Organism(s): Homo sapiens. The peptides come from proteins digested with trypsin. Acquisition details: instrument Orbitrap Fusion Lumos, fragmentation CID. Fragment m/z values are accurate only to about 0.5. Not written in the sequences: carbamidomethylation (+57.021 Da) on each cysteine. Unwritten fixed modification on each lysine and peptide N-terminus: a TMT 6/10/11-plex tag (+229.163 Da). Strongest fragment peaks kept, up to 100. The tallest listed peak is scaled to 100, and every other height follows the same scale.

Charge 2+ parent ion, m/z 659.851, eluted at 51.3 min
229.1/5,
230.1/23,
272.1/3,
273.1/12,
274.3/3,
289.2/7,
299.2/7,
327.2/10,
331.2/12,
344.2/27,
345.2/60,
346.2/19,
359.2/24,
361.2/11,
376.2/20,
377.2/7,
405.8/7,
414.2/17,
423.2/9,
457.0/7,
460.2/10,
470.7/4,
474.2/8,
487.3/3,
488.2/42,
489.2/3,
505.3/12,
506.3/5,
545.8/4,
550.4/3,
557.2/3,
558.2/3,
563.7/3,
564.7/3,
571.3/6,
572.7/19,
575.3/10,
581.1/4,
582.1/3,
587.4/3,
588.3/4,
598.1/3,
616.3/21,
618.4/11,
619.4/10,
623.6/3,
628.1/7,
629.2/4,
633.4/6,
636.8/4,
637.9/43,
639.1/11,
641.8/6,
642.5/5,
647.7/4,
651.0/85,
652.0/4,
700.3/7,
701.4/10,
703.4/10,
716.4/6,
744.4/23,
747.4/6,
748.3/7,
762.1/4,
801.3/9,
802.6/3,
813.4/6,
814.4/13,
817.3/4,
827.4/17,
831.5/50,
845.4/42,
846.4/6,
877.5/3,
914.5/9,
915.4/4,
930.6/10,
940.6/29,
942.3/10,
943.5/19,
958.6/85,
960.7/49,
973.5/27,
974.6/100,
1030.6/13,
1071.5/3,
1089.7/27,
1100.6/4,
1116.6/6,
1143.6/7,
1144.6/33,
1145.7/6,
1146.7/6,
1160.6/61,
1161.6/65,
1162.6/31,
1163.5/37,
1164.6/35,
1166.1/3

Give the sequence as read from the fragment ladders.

The precursor ion (m/z 659.851, charge 2+) has a neutral mass of 1317.687 Da.

y ladder, read from the C-terminal end, beginning with water plus a proton (19.018):
y2 361.2: +342.2 = a mass that would fit R + W
y3 474.2: +113.0 = L/I
y4 575.3: +101.1 = T
y5 703.4: +128.1 = Q
y6 831.5: +128.1 = Q
y7 960.7: +129.2 = E
Beyond the last y ion, up to the whole peptide (MH+): 358.0 = E with the terminal +229.16

b-ion ladder, read starting at the N-terminus, from a single proton (1.007):
b1 359.2: +358.2 = E with the terminal +229.16
b2 488.2: +129.0 = E
b3 616.3: +128.1 = Q
b4 744.4: +128.1 = Q
b5 845.4: +101.0 = T
b6 958.6: +113.2 = L/I
b7 1144.6: +186.0 = W
What is left from the last b ion to MH+ less water: 156.1 = R

The matching peptide is EEQQTIWR; 1317.688 Da is its calculated mass. The masses do not tell L from I, so that choice is not read from the ladders.

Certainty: 99%
Peak assignments: 331.2: a1, 344.2: y2-NH3, 359.2: b1, 361.2: y2, 460.2: a2, 474.2: y3, 488.2: b2, 489.2: b2+i, 575.3: y4, 588.3: a3, 616.3: b3, 651.0: parent-H2O^2, 703.4: y5, 716.4: a4, 744.4: b4, 813.4: y6-H2O, 814.4: y6-NH3, 827.4: b5-H2O, 831.5: y6, 845.4: b5, 846.4: b5+i, 958.6: b6, 960.7: y7, 1116.6: a7, 1144.6: b7, 1145.7: b7+i